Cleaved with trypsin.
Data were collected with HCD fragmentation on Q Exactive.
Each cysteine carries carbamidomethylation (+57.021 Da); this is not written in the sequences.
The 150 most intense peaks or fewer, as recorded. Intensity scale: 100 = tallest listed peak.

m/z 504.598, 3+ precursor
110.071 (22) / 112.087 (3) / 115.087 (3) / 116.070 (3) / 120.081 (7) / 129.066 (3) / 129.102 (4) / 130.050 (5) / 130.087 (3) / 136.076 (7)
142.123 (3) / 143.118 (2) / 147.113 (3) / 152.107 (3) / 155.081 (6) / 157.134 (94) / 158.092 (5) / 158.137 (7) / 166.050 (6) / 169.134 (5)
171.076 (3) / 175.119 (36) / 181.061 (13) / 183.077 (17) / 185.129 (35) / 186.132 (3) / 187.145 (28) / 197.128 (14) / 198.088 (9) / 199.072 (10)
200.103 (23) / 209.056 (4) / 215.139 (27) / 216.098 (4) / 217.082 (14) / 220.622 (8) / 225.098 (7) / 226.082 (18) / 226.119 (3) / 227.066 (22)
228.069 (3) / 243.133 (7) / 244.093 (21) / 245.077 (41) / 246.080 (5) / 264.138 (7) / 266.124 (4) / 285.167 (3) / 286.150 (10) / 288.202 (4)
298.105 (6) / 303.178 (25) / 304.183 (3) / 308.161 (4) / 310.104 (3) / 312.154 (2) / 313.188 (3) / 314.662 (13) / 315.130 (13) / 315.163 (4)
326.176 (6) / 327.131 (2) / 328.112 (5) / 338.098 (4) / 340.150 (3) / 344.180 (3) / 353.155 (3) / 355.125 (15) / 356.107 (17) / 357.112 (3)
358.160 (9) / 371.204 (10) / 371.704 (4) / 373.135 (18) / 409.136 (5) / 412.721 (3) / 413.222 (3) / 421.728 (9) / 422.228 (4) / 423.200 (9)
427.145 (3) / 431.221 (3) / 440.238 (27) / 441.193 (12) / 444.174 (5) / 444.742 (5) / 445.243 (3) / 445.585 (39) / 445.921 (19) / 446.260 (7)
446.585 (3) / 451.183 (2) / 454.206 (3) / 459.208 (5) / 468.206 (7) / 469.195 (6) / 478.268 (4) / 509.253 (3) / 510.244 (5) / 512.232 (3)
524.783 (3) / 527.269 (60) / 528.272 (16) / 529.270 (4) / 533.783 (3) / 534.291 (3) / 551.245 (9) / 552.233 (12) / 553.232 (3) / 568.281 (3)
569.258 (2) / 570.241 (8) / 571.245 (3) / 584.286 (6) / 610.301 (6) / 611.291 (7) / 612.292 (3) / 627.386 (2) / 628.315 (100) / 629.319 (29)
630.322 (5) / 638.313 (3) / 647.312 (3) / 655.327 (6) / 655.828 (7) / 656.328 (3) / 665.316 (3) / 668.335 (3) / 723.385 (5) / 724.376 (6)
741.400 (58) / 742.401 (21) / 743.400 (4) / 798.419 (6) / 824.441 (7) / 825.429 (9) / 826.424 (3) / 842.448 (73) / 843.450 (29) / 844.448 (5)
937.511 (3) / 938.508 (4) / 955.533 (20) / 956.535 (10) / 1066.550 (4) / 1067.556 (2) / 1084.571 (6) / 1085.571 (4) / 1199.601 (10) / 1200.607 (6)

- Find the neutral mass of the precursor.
  M = (m/z − 1.00728) × 3 = 1510.772 Da.

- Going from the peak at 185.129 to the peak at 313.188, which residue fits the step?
  The separation is 128.059, consistent with glutamine (Q) at residue mass 128.059.

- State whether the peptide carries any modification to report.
  Nope.

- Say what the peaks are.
  - 175.119: y1
- 303.178: y2
- 440.238: y3
- 220.622: y3^2+
- 527.269: y4
- 264.138: y4^2+
- 628.315: y5
- 314.662: y5^2+
- 741.400: y6
- 371.204: y6^2+
- 842.448: y7
- 421.728: y7^2+
- 955.533: y8
- 478.268: y8^2+
- 1084.571: y9
- 1199.601: y10
- 185.129: b2
- 313.188: b3
- 158.092: y1-NH3
- 285.167: y2-H2O
- 286.150: y2-NH3
- 422.228: y3-H2O
- 509.253: y4-H2O
- 510.244: y4-NH3
- 610.301: y5-H2O
- 611.291: y5-NH3
- 723.385: y6-H2O
- 724.376: y6-NH3
- 824.441: y7-H2O
- 825.429: y7-NH3
- 412.721: y7-H2O^2+
- 938.508: y8-NH3
- 533.783: y9-H2O^2+
- 655.327: y11-H2O^2+
- 157.134: a2
- 187.145: int. LT-CO
- 197.128: int. LT-H2O
- 200.103: int. AQ
- 215.139: int. LT
- 216.098: int. QD-CO
- 217.082: int. DE-CO
- 225.098: int. SH
- 227.066: int. DE-H2O
- 243.133: int. EL
- 244.093: int. QD
- 245.077: int. DE
- 266.124: int. HQ
- 315.130: int. AQD
- 340.150: int. DEL-H2O
- 344.180: int. ELT
- 353.155: int. SHQ
- 355.125: int. QDE-H2O
- 358.160: int. DEL
- 373.135: int. QDE
- 444.174: int. AQDE
- 454.206: int. TSHQ
- 459.208: int. DELT
- 110.071: immonium H
- 112.087: immonium R-NH3
- 158.137: a2 13C
- 186.132: b2 13C
- 228.069: int. DE-H2O 13C
- 246.080: int. DE 13C
- 304.183: y2 13C
- 315.163: y5^2+ 13C
- 371.704: y6^2+ 13C
- 413.222: y7-H2O^2+ 13C
- 528.272: y4 13C
- 612.292: y5-NH3 13C
- 629.319: y5 13C
- 630.322: y5 13C2
- 655.828: y11-H2O^2+ 13C
- 656.328: y11-H2O^2+ 13C2
- 742.401: y6 13C
- 743.400: y6 13C2
- 843.450: y7 13C
- 844.448: y7 13C2
- 956.535: y8 13C
- 1085.571: y9 13C
- 1200.607: y10 13C

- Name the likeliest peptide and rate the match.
  LAQDELTLTSHQR
How sure: almost certain

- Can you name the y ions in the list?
  y1, y2, y3, y4, y5, y6, y7, y8, y9 and y10.

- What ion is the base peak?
  The annotation at m/z 628.315 is y5, which stands for the last 5 residues (TSHQR), charge 1+.